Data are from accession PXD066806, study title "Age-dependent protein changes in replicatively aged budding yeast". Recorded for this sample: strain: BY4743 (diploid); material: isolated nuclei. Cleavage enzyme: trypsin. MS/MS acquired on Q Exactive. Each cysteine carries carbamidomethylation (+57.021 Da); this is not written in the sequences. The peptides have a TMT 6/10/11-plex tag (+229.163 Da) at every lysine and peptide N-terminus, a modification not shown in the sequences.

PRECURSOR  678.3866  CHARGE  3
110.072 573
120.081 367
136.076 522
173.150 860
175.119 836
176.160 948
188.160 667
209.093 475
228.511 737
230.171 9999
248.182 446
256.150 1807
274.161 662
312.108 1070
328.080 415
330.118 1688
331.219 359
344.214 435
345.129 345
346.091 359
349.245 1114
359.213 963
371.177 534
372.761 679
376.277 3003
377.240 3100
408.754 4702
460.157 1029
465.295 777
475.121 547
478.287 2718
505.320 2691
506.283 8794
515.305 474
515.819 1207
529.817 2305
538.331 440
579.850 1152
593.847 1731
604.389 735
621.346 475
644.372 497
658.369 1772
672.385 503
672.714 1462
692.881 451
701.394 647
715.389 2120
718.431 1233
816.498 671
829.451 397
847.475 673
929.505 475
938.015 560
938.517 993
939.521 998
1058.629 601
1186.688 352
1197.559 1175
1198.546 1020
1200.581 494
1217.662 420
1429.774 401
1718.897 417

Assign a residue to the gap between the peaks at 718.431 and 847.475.
Gap of 129.044 observed, consistent with residue mass 129.043 for glutamate (E).

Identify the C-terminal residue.
Lysine (K).

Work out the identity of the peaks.
y1 +K	376.28
y2 +E	505.32
y3 +V	604.39
y4 +N	718.43
y5 +E	847.48
y8 +LEQ	1217.66
b1 +N	344.21
b3 +KD	816.50
b3(2+)	408.75
b4(2+) +L	465.30
b5 +E	1058.63
b5(2+)	529.82
b6 +Q	1186.69
b6(2+)	593.85
b7(2+) +E	658.37
b8 +N	1429.77
b8(2+)	715.39
b10(2+) +VE	829.45
parent-H2O(3+)	672.39
parent-NH3(3+)	672.71
cleaved tag	230.17

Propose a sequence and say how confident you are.
#1 NKDLEQENVEK [99%]

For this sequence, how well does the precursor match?
Calculated m/z 678.3876 implies an error of -1.4 ppm.